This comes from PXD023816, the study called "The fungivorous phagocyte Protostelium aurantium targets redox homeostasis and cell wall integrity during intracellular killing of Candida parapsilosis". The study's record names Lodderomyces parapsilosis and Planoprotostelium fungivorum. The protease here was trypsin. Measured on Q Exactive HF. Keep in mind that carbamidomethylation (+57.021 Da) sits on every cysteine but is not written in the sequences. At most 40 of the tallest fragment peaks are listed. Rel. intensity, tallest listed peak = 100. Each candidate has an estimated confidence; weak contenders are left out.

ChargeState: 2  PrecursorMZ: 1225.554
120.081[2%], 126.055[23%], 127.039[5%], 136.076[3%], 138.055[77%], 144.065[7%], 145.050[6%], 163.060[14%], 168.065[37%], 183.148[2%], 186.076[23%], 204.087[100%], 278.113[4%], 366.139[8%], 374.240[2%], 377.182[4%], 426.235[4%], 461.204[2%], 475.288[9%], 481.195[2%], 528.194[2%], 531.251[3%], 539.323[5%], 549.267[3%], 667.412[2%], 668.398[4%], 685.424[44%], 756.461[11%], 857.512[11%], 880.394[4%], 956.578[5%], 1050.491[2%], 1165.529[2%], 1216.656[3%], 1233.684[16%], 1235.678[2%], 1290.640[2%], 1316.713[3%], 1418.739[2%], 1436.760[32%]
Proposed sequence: YN[Glycan:HexNAc2Hex5]VTAPITNLK, probability 90%
Formula: C102H168N16O52; Intensity explained: 85%; Bonds covered: 6 of 10; Protein match: Peptidase S53 domain-containing protein (PROFUN_00982, A0A2P6N4C6); Position in protein: 215-225; Order not fixed by the main ion series: Y1-N2, P6-I7, N9-K11
Peak assignments: 374.240 y(3); 475.288 y(4); 685.424 y(6); 756.461 y(7); 857.512 y(8); 956.578 y(9); 278.113 b(2); 377.182 b(3); 549.267 b(5); 667.412 y(6)-H2O; 668.398 y(6)-NH3; 461.204 b(4)-NH3; 531.251 b(5)-H2O; 138.055 oxonium HexNAc fragment; 144.065 oxonium HexNAc fragment; 168.065 oxonium HexNAc-2H2O; 186.076 oxonium HexNAc-H2O; 204.087 oxonium HexNAc; 366.139 oxonium HexHexNAc; 528.194 oxonium Hex2HexNAc; 1233.684 Y0; 1436.760 Y1; 426.235 int. PITN; 539.323 int. PITNL; 136.076 imm. Y